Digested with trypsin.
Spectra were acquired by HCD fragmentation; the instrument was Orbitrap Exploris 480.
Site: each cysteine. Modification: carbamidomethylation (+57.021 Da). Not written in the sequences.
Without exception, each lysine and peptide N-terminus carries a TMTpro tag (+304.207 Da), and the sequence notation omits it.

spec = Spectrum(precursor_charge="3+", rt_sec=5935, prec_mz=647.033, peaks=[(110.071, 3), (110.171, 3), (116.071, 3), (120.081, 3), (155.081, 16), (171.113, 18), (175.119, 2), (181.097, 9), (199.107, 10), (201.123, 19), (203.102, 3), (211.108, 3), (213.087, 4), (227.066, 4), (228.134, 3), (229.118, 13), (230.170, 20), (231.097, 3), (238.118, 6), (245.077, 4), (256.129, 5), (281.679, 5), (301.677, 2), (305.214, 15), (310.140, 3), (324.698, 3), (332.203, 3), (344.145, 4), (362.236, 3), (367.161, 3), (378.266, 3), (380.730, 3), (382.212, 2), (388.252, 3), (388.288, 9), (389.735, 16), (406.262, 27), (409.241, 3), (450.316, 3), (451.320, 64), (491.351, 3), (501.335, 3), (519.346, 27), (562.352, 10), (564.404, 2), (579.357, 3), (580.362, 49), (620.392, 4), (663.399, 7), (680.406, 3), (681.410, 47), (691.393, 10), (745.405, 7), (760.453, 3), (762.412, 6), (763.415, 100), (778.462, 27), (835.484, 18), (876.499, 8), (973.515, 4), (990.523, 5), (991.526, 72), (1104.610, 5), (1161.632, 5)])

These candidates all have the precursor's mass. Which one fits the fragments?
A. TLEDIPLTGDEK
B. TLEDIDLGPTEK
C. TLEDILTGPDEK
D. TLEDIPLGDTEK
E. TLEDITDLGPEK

Final answer: B, TLEDIDLGPTEK. b and y ion matches: 6 for A, 13 for B, 6 for C, 7 for D and 6 for E.

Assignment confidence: 0.99
Peak assignments: 155.081 [int GP], 171.113 [int LG], 181.097 [int PT-H2O], 199.107 [int PT], 201.123 [int DI-CO], 203.102 [int TE-CO], 213.087 [int TE-H2O], 227.066 [int ED-H2O], 229.118 [int DI], 231.097 [int TE], 238.118 [int GPT-H2O], 245.077 [int ED], 256.129 [int GPT], 281.679 [y(2)-H2O^2+], 305.214 [tag ion], 332.203 [y(3)-H2O^2+], 344.145 [int DID], 378.266 [a(1)], 380.730 [y(4)-H2O^2+], 389.735 [y(4)^2+], 406.262 [b(1)], 409.241 [y(5)-H2O^2+], 451.320 [y(1)], 491.351 [a(2)], 501.335 [b(2)-H2O], 519.346 [b(2)], 562.352 [y(2)-H2O], 580.362 [y(2)], 620.392 [a(3)], 663.399 [y(3)-H2O], 681.410 [y(3)], 745.405 [b(4)-H2O], 760.453 [y(4)-H2O], 763.415 [b(4)], 778.462 [y(4)], 835.484 [y(5)], 876.499 [b(5)], 973.515 [b(6)-H2O], 991.526 [b(6)], 1104.610 [b(7)], 1161.632 [b(8)]